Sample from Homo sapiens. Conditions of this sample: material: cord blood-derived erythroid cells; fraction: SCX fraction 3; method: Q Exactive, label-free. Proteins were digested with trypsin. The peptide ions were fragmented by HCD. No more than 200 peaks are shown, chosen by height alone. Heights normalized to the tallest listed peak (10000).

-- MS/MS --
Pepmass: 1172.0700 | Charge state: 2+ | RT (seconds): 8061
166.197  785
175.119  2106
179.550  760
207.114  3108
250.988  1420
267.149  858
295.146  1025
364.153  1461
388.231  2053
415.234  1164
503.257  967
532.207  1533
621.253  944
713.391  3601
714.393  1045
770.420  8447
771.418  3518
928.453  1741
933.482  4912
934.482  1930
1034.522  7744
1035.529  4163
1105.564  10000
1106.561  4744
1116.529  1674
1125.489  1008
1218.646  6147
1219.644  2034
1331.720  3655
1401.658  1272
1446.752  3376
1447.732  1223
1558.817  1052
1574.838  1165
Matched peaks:
1105.564  y10
770.420  y7
1034.522  y9
1218.646  y11
933.482  y8
1106.561  y10 iso1
1035.529  y9 iso1
1331.720  y12
713.391  y6
771.418  y7 iso1
1446.752  y13
207.114  a2
175.119  y1
388.231  y3
1219.644  y11 iso1
934.482  y8 iso1
532.207  b5-H2O
364.153  b3
1574.838  y14
714.393  y6 iso1
503.257  y4
621.253  b6
Likeliest peptide: SFEADAFQDLLATYGPLDNVR at M+1
Chance of being right: 90%
Alternative assignments: none
Mods: none; Formula: C105H156N26O35; Intensity explained: 85%; Protein: N-acetylglucosamine-6-phosphate deacetylase (AMDHD2, Q9Y303); Species: Homo sapiens; Precursor neutral mass: 2342.125 Da (M+1 peak); Stretches of unproven order: S1-E3, A4-A6, P16-L17, N19-V20